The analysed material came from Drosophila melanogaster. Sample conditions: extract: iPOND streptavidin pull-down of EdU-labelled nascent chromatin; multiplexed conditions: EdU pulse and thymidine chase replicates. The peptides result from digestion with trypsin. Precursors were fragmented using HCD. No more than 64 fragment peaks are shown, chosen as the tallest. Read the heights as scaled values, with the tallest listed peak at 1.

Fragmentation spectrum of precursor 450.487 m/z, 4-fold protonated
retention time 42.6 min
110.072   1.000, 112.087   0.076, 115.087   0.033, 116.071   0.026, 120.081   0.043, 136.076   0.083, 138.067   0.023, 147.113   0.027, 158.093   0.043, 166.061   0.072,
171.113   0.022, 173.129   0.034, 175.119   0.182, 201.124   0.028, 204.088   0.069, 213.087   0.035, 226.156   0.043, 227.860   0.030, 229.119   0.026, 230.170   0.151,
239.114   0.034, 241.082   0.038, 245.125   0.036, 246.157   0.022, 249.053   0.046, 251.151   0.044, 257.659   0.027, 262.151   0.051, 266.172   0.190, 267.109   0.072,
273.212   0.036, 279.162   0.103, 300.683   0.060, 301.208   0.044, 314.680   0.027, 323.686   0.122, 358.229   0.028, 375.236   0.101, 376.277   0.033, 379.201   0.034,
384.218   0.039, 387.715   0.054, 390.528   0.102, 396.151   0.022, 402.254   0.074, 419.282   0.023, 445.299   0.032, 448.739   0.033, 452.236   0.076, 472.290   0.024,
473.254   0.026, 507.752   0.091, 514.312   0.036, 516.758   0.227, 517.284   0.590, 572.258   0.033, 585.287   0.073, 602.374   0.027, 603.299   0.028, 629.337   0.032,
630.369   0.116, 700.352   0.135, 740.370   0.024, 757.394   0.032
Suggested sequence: (+229.16)-ATDLHEEQDRISR
ID confidence: 99%
Modified residues: a TMT 6/10/11-plex tag on the N-terminus | Calculated monoisotopic mass: 1797.9172 Da | Intensity explained: 77% | Backbone bonds with an ion: 12 of 12 | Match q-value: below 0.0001 | Precursor neutral mass: 1797.919 Da | Residues whose order the peaks leave open: none
Fragment annotation: imm. H = 110.072 | b3 = 517.284 | y8 2+ = 516.758 | y4 2+ = 266.172 | y1 = 175.119 | cleaved tag = 230.170 | y5 2+ = 323.686 | b4 = 630.369 | y9 3+ = 390.528 | y3 = 375.236 | y8-H2O 2+ = 507.752 | imm. R-NH3 = 112.087 | y7 2+ = 452.236 | b2 = 402.254 | y9 2+ = 585.287 | HE internal = 267.109 | y6 2+ = 387.715 | y2 = 262.151 | b1 = 301.208 | LH internal = 251.151 | y1-NH3 = 158.093 | b5 2+ = 384.218 | y4-NH3 = 514.312 | y2-NH3 = 245.125 | a1 = 273.212 | IS-CO internal = 173.129 | HE-CO internal = 239.114 | y6-NH3 2+ = 379.201 | b6 2+ = 448.739 | y6-NH3 = 757.394 | y5-NH3 = 629.337 | IS internal = 201.124 | y5-H2O 2+ = 314.680 | y4-NH3 2+ = 257.659 | a4 = 602.374 | DL internal = 229.119 | HEE internal = 396.151